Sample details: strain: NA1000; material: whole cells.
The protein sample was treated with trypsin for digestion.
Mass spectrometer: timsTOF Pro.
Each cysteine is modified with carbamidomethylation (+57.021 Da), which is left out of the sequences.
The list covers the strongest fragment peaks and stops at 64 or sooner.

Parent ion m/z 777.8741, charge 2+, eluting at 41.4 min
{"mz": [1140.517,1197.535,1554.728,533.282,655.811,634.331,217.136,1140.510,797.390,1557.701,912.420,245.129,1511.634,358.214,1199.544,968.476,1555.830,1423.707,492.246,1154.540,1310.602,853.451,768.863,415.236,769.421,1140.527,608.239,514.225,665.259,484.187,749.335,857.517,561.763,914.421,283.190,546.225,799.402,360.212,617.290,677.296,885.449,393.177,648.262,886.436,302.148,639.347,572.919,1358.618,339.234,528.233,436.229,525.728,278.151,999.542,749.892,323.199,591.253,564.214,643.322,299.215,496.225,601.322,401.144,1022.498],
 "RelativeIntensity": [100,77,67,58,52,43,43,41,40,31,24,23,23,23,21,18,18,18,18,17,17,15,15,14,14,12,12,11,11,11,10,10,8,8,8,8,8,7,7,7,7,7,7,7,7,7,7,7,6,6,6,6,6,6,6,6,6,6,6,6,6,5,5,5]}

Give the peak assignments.
a2	217.136
b2	245.129
b3	358.214
b4	415.236
y4	436.229
y5	533.282
y10-H2O^2	561.763
internal-PMDYT	608.239
y6	634.331
b6	643.322
y12^2	655.811
parent-H2O^2	768.863
y7	797.390
y8	912.420
y10	1140.517
y11	1197.535
y12	1310.602
y13	1423.707

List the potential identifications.
MLLGPMDYTPGGFR (very strong, 99%)

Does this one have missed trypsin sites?
None were missed.